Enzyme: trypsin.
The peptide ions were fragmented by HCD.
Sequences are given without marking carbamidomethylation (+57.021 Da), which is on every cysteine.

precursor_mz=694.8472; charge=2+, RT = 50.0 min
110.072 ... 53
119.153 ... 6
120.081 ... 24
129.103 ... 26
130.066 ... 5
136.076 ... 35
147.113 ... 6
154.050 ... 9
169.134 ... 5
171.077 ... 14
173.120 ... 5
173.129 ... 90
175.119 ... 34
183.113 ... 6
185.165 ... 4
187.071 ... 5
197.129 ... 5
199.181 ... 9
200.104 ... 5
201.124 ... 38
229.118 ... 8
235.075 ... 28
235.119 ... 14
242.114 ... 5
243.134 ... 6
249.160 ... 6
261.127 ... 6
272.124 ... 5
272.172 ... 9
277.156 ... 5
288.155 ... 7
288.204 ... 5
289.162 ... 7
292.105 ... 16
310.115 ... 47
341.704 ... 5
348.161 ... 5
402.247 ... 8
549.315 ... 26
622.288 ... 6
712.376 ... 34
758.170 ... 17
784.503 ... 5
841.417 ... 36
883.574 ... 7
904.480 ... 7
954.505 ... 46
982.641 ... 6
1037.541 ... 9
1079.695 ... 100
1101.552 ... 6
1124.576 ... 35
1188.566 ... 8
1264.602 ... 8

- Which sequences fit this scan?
  1. TVSM[+15.9949]LEYFINR	high, 99%

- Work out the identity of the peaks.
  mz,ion
175.119,y_1
289.162,y_2
402.247,y_3
549.315,y_4
712.376,y_5
841.417,y_6
954.505,y_7
1101.552,y_8
1188.566,y_9
201.124,b_2
288.155,b_3
1037.541,y_8-CH4SO
1124.576,y_9-CH4SO
183.113,b_2-H2O
173.129,a_2
235.075,int(SM[+15.9949])
243.134,int(LE)
261.127,int(M[+15.9949]L)
348.161,int(SM[+15.9949]L)
120.081,imm F
136.076,imm Y